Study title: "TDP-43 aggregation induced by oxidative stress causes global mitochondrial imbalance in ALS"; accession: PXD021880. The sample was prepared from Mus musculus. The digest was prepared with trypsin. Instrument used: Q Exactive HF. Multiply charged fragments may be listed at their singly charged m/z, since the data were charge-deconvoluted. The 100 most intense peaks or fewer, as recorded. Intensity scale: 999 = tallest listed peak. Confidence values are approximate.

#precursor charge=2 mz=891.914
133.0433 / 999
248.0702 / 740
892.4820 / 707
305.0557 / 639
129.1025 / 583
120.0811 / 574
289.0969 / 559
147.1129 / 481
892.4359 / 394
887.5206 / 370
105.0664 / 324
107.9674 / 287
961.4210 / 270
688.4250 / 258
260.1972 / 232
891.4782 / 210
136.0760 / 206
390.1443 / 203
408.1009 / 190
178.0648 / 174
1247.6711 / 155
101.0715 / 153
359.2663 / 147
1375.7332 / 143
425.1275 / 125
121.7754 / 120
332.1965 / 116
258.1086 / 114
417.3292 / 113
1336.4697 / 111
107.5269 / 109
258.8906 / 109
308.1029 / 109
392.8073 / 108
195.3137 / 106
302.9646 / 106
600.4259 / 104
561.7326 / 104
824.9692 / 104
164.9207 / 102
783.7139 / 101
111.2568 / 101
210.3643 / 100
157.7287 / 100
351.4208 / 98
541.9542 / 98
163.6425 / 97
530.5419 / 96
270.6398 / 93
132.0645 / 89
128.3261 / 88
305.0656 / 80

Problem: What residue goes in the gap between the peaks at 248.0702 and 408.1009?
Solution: They sit 160.0307 apart, and that matches cysteine (C) with carbamidomethylation (residue mass 160.0306).

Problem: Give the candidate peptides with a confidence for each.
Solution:
1. SC[Carbamidomethyl]C[Carbamidomethyl]QTC[Carbamidomethyl]VAQSLEVLK, 0.99

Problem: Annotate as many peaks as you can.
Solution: 133.04 imm C(cam), 248.07 b2, 129.10 y1-18, 147.11 y1, 887.52 y8, 688.43 y6, 260.20 y2, 390.14 int. C[Carbamidomethyl]QT, 408.10 b3, 1247.67 y11, 101.07 imm Q, 359.27 y3, 1375.73 y12

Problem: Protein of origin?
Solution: Proline-rich protein 11 (Prr11, Q8BHE0), residues 85 to 99.

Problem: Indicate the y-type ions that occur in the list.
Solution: y1, y2, y3, y6, y8, y11 and y12.

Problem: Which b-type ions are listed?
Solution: b2 and b3.

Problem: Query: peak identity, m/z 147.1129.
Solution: mz=147.1129; ion=y1; description=the last residue (K), charge 1+